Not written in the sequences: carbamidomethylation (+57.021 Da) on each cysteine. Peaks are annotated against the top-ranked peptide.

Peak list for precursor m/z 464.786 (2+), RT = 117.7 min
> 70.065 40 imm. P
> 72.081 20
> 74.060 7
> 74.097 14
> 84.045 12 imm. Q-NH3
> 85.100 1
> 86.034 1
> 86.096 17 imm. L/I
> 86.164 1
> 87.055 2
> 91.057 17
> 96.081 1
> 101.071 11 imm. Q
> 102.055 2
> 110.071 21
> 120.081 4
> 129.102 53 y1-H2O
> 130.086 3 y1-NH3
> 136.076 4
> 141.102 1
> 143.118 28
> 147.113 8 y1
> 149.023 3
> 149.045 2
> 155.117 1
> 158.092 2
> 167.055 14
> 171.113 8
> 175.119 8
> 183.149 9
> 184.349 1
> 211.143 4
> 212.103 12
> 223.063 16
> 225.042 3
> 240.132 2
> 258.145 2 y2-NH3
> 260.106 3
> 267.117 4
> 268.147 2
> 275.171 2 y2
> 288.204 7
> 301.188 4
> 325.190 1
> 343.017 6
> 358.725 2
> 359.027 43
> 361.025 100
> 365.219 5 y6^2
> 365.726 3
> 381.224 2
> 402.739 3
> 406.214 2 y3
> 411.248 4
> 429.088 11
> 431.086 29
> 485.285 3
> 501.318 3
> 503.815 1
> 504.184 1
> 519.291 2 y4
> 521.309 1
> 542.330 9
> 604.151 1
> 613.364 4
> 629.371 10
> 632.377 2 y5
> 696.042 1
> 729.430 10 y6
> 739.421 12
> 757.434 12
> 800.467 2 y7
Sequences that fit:
1. KAPLLMQK (prob. 0.90)
Elemental formula: C42H77N11O10S
Monoisotopic mass: 927.5576 Da
Bond coverage: 7 of 7
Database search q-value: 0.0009
Order not shown by the fragments: none

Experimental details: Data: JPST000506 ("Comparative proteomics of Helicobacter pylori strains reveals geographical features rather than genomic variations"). Experimental condition: organism: Helicobacter pylori. Digestion enzyme: trypsin.